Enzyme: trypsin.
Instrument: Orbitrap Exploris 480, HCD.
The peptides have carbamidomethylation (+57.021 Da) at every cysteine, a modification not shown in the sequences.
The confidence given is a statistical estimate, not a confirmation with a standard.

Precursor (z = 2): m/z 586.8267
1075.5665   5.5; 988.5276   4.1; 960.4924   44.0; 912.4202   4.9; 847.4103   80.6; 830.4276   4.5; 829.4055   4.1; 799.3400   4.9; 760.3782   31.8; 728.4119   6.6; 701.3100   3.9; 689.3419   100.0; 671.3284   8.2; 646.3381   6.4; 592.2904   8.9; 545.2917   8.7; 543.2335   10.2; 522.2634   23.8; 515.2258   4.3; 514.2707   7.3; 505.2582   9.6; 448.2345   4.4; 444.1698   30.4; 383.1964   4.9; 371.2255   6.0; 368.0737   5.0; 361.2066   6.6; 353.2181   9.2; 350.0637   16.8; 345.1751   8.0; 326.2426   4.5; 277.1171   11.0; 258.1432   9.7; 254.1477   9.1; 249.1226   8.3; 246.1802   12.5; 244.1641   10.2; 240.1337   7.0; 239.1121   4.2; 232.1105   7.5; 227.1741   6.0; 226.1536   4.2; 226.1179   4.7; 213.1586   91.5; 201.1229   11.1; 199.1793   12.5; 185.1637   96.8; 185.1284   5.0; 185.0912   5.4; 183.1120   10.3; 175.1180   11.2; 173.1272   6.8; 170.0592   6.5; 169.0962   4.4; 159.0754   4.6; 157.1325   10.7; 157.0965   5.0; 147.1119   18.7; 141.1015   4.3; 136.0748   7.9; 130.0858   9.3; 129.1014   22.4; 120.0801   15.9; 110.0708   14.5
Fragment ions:
129.1014 → y1-H2O
130.0858 → y1-NH3
141.1015 → int(AP-CO)
147.1119 → y1
157.0965 → int(PS-CO)
159.0754 → int(SA)
169.0962 → int(AP)
173.1272 → int(IS-CO)
183.1120 → int(IS-H2O)
185.0912 → int(PS)
185.1637 → a2
199.1793 → int(LI-CO)
201.1229 → int(IS)
213.1586 → b2
227.1741 → int(LI)
246.1802 → y2
326.2426 → b3
345.1751 → y7++
361.2066 → y3
444.1698 → int(PSGSD)
448.2345 → y4
505.2582 → y5
543.2335 → int(PSGSDV)
592.2904 → y6
671.3284 → y7-H2O
689.3419 → y7
760.3782 → y8
829.4055 → y9-H2O
847.4103 → y9
960.4924 → y10
Peptide call: VLISAPSGSDVK [almost certain]
Calculated monoisotopic mass: 1171.6449 Da
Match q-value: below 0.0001